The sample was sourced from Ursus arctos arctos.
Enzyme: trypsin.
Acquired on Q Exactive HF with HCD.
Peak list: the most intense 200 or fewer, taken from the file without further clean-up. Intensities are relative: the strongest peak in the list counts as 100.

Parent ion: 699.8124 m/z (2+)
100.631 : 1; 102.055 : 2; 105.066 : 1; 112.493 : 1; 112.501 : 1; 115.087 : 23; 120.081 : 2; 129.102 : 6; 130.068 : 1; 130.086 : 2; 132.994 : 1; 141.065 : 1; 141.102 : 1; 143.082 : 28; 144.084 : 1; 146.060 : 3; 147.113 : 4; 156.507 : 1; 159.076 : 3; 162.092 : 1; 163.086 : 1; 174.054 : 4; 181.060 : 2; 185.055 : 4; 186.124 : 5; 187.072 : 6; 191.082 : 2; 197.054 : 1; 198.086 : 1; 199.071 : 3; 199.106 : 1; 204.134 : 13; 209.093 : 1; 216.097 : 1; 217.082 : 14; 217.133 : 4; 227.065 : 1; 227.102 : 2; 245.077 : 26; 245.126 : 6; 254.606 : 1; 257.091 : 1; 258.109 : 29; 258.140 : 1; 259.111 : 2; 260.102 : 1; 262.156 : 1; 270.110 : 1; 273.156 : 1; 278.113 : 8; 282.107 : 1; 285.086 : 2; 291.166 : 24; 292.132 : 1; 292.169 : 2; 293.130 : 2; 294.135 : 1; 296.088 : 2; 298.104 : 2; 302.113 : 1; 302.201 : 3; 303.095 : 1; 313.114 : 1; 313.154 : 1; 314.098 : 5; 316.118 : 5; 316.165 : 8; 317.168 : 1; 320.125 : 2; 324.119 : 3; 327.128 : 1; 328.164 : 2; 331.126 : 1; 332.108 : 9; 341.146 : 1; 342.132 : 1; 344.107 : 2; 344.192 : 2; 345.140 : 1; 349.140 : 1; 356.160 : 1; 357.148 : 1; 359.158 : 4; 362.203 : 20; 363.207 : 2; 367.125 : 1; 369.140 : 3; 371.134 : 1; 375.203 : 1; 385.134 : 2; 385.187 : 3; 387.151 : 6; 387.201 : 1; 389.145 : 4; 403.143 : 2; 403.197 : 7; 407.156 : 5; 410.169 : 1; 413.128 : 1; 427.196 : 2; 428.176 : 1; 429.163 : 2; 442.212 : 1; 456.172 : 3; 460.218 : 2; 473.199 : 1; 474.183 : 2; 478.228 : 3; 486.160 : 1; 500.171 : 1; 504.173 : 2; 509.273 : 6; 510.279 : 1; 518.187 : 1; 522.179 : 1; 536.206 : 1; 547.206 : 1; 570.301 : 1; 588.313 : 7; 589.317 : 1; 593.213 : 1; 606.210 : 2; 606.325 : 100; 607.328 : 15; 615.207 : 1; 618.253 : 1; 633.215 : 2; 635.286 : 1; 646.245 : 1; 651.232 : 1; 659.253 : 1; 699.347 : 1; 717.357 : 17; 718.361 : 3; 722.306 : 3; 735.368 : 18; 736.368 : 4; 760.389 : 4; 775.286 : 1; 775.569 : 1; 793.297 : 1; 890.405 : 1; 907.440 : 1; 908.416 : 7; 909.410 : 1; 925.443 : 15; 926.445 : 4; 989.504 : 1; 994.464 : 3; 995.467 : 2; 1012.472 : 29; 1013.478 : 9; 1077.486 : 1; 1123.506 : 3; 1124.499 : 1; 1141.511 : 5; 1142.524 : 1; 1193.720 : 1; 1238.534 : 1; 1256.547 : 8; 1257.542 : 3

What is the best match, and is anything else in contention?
{"AADESW[+3.9949]EPFASGK": "probable, 90%"}

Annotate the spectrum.
* 102.055 = Imm-E
* 115.087 = a2
* 120.081 = Imm-F
* 129.102 = y1-H2O
* 130.086 = y1-NH3
* 141.065 = int(AS-H2O)
* 143.082 = b2
* 144.084 = b2 isotope
* 147.113 = y1
* 159.076 = int(AS)
* 186.124 = y2-H2O
* 187.072 = int(AD)
* 198.086 = int(ASG-H2O)
* 199.071 = int(ES-H2O)
* 199.106 = int(EP-CO)
* 204.134 = y2
* 209.093 = int(EP-H2O)
* 216.097 = int(ASG)
* 217.082 = int(ES)
* 227.065 = int(DE-H2O)
* 227.102 = int(EP)
* 245.077 = int(DE)
* 258.109 = b3
* 259.111 = b3 isotope
* 260.102 = int(SW[+3.9949]-H2O)
* 273.156 = y3-H2O
* 278.113 = int(SW[+3.9949])
* 291.166 = y3
* 292.169 = y3 isotope
* 302.113 = int(W[+3.9949]E-H2O)
* 314.098 = int(DES-H2O)
* 316.165 = int(PFA)
* 317.168 = int(PFA) isotope
* 320.125 = int(W[+3.9949]E)
* 332.108 = int(DES)
* 344.192 = y4-H2O
* 359.158 = a4
* 362.203 = y4
* 363.207 = y4 isotope
* 369.140 = b4-H2O
* 387.151 = b4
* 389.145 = int(ESW[+3.9949]-H2O)
* 403.143 = int(ADES)
* 403.197 = int(PFAS)
* 407.156 = int(ESW[+3.9949])
* 456.172 = b5-H2O
* 460.218 = int(PFASG)
* 474.183 = b5
* 509.273 = y5
* 510.279 = y5 isotope
* 588.313 = y6-H2O
* 589.317 = y6-H2O isotope
* 606.325 = y6
* 607.328 = y6 isotope
* 646.245 = b6-H2O
* 717.357 = y7-H2O
* 718.361 = y7-H2O isotope
* 735.368 = y7
* 736.368 = y7 isotope
* 775.286 = b7-H2O
* 793.297 = b7
* 908.416 = y8-NH3
* 925.443 = y8
* 926.445 = y8 isotope
* 994.464 = y9-H2O
* 995.467 = y9-H2O isotope
* 1012.472 = y9
* 1013.478 = y9 isotope
* 1123.506 = y10-H2O
* 1124.499 = y10-H2O isotope
* 1141.511 = y10
* 1142.524 = y10 isotope
* 1238.534 = y11-H2O
* 1256.547 = y11
* 1257.542 = y11 isotope

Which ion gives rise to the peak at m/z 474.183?
That's b5 at m/z 474.183, in other words the first 5 residues (AADES), charge 1+.

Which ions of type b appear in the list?
b2, b3, b4, b5 and b7.

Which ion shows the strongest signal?
m/z 606.325 is identified as y6, representing the last 6 residues (PFASGK), charge 1+.